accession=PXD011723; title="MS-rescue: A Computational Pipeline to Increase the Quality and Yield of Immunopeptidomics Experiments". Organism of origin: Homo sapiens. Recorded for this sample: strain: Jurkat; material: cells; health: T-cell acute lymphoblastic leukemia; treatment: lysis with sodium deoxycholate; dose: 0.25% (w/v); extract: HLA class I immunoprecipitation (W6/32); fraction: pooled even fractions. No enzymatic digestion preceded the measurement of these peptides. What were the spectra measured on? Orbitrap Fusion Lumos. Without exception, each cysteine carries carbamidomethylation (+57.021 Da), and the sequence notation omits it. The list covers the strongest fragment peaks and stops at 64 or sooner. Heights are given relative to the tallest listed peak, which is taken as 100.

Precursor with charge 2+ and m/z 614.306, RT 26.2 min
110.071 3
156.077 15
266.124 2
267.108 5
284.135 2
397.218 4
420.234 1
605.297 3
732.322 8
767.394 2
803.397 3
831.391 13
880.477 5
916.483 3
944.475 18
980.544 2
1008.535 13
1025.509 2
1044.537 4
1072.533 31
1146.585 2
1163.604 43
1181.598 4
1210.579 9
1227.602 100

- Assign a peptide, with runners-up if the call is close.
  RQYM[+15.9949]HVLQH (0.99)

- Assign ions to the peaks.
  156.077 → y1
284.135 → y2
397.218 → y3
732.322 → b5
831.391 → b6
944.475 → b7
1072.533 → b8
266.124 → y2-H2O
267.108 → y2-NH3
767.394 → b6-CH4SO
880.477 → b7-CH4SO
1008.535 → b8-CH4SO
420.234 → a3
803.397 → a6
916.483 → a7
1044.537 → a8
605.297 → prec-H2O^2
1227.602 → prec
110.071 → immonium H

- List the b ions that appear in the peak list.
  b5, b6, b7 and b8.

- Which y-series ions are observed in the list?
  y1, y2 and y3.

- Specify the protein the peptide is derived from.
  Protein FAM216A (FAM216A, Q8WUB2), residues 132 to 140.